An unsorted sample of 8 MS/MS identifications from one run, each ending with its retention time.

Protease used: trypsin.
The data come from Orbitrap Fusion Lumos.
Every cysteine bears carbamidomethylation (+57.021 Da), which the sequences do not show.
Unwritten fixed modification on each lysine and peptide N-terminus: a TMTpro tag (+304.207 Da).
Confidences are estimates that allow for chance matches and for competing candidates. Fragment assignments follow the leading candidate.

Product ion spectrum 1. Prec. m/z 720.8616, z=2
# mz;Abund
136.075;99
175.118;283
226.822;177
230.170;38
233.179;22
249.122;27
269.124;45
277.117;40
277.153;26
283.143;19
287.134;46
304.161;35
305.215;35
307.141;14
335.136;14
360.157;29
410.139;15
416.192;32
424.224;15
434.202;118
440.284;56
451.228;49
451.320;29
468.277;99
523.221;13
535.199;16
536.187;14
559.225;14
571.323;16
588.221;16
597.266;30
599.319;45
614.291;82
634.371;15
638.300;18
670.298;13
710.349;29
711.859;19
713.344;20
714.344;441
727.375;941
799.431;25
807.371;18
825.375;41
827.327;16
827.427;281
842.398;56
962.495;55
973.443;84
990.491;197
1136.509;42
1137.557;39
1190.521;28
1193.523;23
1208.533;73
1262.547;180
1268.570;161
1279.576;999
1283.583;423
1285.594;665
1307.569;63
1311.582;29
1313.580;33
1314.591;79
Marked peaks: y1+ +R (175.118); y2+ +E (304.161); y3+ +F (451.228); y4+ +Y (614.291); y5+ +L (727.375); y6+ +D (842.398); y7+ +M (973.443); b1+ +Y (468.277); b2+ +M (599.319); b3+ +D (714.344); b4+ +L (827.427); b5+ +Y (990.491); b6+ +F (1137.557); y2-NH3+ (287.134); y3-NH3+ (434.202); y4-NH3+ (597.266); y5-NH3+ (710.349); y6-NH3+ (825.375); a1+ (440.284); a2+ (571.323); a4+ (799.431); a5+ (962.495); parent-H2O++ (711.859); FE-CO internal (249.122); FE internal (277.117); LY internal (277.153); MDL internal (360.157); LYF internal (424.224); MDLY internal (523.221); imm(Y) (136.075); cleaved tag (305.215)
Best match: YMDLYFER
Probability correct: 99%
Elution time: 76.2 minutes

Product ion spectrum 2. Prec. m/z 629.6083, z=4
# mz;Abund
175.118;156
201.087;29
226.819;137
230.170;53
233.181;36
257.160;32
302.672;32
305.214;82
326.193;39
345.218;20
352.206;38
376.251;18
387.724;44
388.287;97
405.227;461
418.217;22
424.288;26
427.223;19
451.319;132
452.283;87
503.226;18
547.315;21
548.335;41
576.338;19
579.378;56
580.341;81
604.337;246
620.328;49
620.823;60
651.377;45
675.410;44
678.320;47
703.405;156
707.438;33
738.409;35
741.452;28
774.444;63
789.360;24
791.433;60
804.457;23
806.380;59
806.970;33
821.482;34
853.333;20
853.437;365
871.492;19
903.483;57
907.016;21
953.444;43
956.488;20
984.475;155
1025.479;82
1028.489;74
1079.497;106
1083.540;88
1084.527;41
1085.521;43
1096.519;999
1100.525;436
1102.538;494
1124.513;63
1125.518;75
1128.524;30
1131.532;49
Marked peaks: y1+ +K (451.319); y2+ +Q (579.378); y3+ +Q (707.438); y4+ +N (821.482); y7++ +DKI (741.452); y8++ +M (806.970); y9++ +E (871.492); y10++ +A (907.016); b1+ +A (376.251); b3+ +NG (547.315); b4+ +G (604.337); b5+ +V (703.405); b6+ +A (774.444); b7+ +E (903.483); b10++ +MDK (791.433); y4-NH3+ (804.457); b9-H2O+ (1131.532); a4+ (576.338); a5+ (675.410); cleaved tag (305.214)
Best match: ANGGVAEMDKINQQK
Probability correct: 99%
Likely co-fragmented peptide: FQASDMVR, charge 2, m/z 629.33; its peaks: y1+ (175.118); y3+ (405.227); b2+ (580.341); b3+ (651.377); y6+ (678.320); b4+ (738.409); y7+ (806.380); b5+ (853.437); b6+ (984.475); b7+ (1083.540)
Elution time: 54.8 minutes

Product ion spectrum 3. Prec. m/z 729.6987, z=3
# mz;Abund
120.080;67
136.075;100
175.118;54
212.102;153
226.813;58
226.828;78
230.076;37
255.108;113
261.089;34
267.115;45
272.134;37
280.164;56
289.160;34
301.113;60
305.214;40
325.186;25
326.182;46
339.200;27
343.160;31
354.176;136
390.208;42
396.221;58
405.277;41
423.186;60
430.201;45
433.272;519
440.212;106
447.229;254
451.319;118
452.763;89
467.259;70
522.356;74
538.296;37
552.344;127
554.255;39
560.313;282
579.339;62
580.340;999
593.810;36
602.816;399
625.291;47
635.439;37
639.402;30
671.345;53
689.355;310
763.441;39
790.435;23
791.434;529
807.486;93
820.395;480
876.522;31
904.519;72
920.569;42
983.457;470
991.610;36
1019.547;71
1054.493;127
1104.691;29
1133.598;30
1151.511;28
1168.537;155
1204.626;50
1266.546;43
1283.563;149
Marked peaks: y1+ +R (175.118); y2+ +N (289.160); y3+ +T (390.208); y4+ +G (447.229); y5+ +L (560.313); y6+ +E (689.355); y7+ +M (820.395); y8+ +Y (983.457); y9+ +A (1054.493); y10+ +N (1168.537); y11+ +D (1283.563); b1+ +Q (433.272); b2+ +F (580.340); b4+ +PN (791.434); b5+ +I (904.519); b6+ +D (1019.547); b8+ +NA (1204.626); y2-NH3+ (272.134); y4-NH3+ (430.201); y6-H2O+ (671.345); y10-NH3+ (1151.511); y11-NH3+ (1266.546); a1+ (405.277); a2+ (552.344); a4+ (763.441); a5+ (876.522); PN internal (212.102); DN internal (230.076); ME internal (261.089); DNA internal (301.113); PNI internal (325.186); NID internal (343.160); PNID internal (440.212); PNIDN internal (554.255); PNIDNA internal (625.291); imm(F) (120.080); imm(Y) (136.075); cleaved tag (305.214)
Best match: QFPNIDNAYMELGTNR
Probability correct: 99%
Elution time: 78.3 minutes

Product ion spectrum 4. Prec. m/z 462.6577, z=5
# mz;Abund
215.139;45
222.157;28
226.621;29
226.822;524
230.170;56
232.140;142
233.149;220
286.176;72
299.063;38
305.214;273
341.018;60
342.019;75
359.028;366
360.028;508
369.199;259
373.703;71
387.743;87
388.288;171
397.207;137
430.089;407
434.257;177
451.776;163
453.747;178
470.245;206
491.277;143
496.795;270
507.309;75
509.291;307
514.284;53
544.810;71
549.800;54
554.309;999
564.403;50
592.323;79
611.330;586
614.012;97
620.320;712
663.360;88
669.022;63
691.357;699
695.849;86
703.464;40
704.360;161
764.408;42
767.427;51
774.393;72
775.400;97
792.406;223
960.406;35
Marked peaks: y2+ +GR (232.140); y3+ +H (369.199); y4+ +T (470.245); y5++ +K (451.776); y6++ +D (509.291); y7++ +A (544.810); b4++ (387.743); b6++ +FA (496.795); b7++ +D (554.309); b8++ +N (611.330); b10++ +AD (704.360); b11+++ +K (614.012); y4-H2O++ (226.621); b10-NH3++ (695.849); cleaved tag (305.214)
Best match: IAREFADNADKTHGR
Probability correct: 99%
Elution time: 46.8 minutes

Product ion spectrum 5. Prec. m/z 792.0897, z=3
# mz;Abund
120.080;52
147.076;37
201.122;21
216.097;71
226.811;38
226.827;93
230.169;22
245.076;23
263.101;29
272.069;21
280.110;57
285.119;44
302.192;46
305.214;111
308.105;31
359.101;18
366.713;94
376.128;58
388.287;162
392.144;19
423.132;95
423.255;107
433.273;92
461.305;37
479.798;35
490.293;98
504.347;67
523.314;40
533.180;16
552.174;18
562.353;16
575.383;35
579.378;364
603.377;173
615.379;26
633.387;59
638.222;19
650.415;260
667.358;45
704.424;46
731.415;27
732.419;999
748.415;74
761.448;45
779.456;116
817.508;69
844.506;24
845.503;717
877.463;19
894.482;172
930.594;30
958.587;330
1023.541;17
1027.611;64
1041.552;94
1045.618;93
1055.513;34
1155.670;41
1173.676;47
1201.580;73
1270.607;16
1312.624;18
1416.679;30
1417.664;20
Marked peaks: y1+ +Q (147.076); y2+ +K (579.378); y3+ +A (650.415); y4+ +E (779.456); y5+ +D (894.482); y6+ +F (1041.552); y7+ +C (1201.580); y9+ +SQ (1416.679); b1+ +Q (433.273); b2+ +G (490.293); b3+ +L (603.377); b4+ +E (732.419); b5+ +I (845.503); b6+ +I (958.587); b7+ +S (1045.618); b8+ +Q (1173.676); y2-NH3+ (562.353); y3-NH3+ (633.387); y4-H2O+ (761.448); y5-NH3+ (877.463); y6-H2O+ (1023.541); y8-NH3+ (1312.624); b7-H2O+ (1027.611); b8-H2O+ (1155.670); a3+ (575.383); a4+ (704.424); a5+ (817.508); a6+ (930.594); IS internal (201.122); SQ internal (216.097); DE internal (245.076); FD internal (263.101); CF-CO internal (280.110); CF internal (308.105); SQC internal (376.128); FDE internal (392.144); CFD internal (423.132); AK internal (504.347); CFDE internal (552.174); DEAK internal (748.415); imm(F) (120.080); cleaved tag (305.214)
Best match: QGLEIISQCFDEAKQ
Probability correct: 99%
Elution time: 81.8 minutes

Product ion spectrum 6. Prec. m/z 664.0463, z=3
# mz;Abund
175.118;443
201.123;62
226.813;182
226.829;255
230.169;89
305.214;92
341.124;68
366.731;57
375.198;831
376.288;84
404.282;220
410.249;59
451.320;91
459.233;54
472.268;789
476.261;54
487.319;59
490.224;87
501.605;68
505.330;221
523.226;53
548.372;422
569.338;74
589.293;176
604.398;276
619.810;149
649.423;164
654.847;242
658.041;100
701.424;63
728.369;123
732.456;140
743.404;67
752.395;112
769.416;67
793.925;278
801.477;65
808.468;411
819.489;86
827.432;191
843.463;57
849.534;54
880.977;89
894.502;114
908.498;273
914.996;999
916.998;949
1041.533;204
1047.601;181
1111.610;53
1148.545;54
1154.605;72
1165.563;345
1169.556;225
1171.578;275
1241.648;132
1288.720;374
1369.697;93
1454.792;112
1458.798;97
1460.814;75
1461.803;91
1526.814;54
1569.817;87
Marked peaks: y1+ +R (175.118); y3+ +AE (375.198); y4+ +D (490.224); y5+ +V (589.293); y8++ +VVR (472.268); y13++ (743.404); y14++ +T (793.925); b1+ +V (404.282); b2+ +T (505.330); b3+ +V (604.398); b4+ +Q (732.456); b5+ +S (819.489); b7+ +LD (1047.601); b10++ +VVR (701.424); b12++ +VD (808.468); y6-NH3+ (728.369); y7-NH3+ (827.432); y9-NH3+ (1041.533); y10-NH3+ (1154.605); y11-NH3+ (1241.648); y12-NH3+ (1369.697); y14-NH3+ (1569.817); b2-H2O+ (487.319); b5-H2O+ (801.477); a1+ (376.288); parent-H2O+++ (658.041); TV internal (201.123); cleaved tag (305.214)
Best match: VTVQSLDVVRVDAER
Probability correct: 99%
Elution time: 67.4 minutes

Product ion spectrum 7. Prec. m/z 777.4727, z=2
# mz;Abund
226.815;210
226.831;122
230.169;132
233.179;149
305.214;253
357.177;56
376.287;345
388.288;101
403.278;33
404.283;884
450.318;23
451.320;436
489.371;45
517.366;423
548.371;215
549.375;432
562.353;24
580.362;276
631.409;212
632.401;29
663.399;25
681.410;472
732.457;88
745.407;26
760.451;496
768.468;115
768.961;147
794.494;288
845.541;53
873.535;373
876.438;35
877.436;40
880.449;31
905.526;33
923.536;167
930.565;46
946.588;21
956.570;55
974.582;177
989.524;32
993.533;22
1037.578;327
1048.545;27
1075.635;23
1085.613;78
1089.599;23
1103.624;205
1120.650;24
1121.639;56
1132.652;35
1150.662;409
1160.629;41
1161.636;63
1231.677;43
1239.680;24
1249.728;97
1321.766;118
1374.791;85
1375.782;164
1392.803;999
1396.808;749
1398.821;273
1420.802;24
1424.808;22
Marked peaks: y1+ +K (451.320); y2+ +E (580.362); y3+ +T (681.410); y4+ +L (794.494); y5+ +E (923.536); y6+ +N (1037.578); y7+ +I (1150.662); b1+ +V (404.283); b2+ +I (517.366); b3+ +N (631.409); b4+ +E (760.451); b5+ +L (873.535); b6+ +T (974.582); b7+ +E (1103.624); y2-H2O+ (562.353); y3-H2O+ (663.399); y5-H2O+ (905.526); y7-H2O+ (1132.652); b6-H2O+ (956.570); b7-H2O+ (1085.613); a1+ (376.287); a2+ (489.371); a4+ (732.457); a5+ (845.541); a6+ (946.588); a7+ (1075.635); parent-H2O++ (768.468); parent-NH3++ (768.961); INE internal (357.177); cleaved tag (305.214)
Best match: VINELTEK
Probability correct: 99%
Elution time: 69.5 minutes

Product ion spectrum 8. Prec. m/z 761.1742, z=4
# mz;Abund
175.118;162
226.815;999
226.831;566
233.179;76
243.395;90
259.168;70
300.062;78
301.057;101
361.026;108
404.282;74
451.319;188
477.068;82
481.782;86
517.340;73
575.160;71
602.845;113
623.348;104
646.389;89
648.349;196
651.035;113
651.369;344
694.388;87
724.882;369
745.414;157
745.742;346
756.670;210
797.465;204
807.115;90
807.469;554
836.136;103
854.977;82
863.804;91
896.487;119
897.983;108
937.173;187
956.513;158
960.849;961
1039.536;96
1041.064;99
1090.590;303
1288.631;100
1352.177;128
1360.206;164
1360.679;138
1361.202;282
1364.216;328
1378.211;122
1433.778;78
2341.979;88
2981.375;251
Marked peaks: y1+ +R (175.118); y5+ (623.348); y6+ +A (694.388); y7+ +L (807.469); y10+ +PAD (1090.590); y12++ +KA (797.465); y13++ +D (854.977); b1+ +V (404.282); b6++ (481.782); b8++ +IE (602.845); b10++ +ED (724.882); b12+++ +KA (651.369); b15+++ +PAD (745.742); b17+++ +LA (807.115); b21+++ (956.513); parent-H2O++++ (756.670)
Best match: VSTVRDIEEDKAPADLASTFLR
Probability correct: 99%
Elution time: 81.7 minutes